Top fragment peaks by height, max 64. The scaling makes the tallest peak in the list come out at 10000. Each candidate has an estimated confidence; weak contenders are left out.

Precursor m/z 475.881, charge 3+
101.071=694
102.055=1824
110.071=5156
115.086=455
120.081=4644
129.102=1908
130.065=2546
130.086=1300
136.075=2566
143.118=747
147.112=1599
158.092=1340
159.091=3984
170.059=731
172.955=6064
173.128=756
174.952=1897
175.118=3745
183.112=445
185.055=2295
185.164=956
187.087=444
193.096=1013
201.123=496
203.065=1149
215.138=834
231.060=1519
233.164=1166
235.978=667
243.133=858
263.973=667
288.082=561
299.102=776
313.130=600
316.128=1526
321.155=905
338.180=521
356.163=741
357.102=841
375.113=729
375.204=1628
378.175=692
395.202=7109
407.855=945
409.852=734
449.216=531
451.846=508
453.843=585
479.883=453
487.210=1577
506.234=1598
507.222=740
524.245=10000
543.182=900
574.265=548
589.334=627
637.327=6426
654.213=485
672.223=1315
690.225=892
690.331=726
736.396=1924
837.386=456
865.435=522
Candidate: DDGSWEVIEGYR [confident]
Modified residues: none
Molecular formula: C62H88N16O23
Bonds covered: 10 of 11
Measured neutral mass: 1424.621 Da
Residues whose order the peaks leave open: none
Ions assigned: 175.118 (y1 +R) | 338.180 (y2 +Y) | 395.202 (y3 +G) | 524.245 (y4 +E) | 637.327 (y5 +I) | 736.396 (y6 +V) | 865.435 (y7 +E) | 231.060 (b2 +DD) | 288.082 (b3 +G) | 375.113 (b4 +S) | 158.092 (y1-NH3) | 321.155 (y2-NH3) | 378.175 (y3-NH3) | 506.234 (y4-H2O) | 507.222 (y4-NH3) | 357.102 (b4-H2O) | 543.182 (b5-H2O) | 672.223 (b6-H2O) | 203.065 (a2) | 215.138 (IE-CO internal) | 243.133 (IE internal) | 316.128 (WE internal) | 102.055 (immonium E) | 136.075 (immonium Y) | 159.091 (immonium W)

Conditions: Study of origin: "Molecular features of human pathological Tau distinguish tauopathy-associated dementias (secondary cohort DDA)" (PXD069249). Sample source (organism): Homo sapiens. Pathological Tau was isolated from post-mortem brain tissue of people with different tauopathies to find disease-specific molecular features. This subset compares progressive supranuclear palsy, corticobasal degeneration and Pick's disease in one brain region (Brodmann area 39). Recorded for this sample: material: brain tissue, Brodmann area 39; extract: sarkosyl-insoluble fraction; clinical group: progressive supranuclear palsy. The proteins were cleaved with trypsin. Acquired on Q Exactive HF with HCD.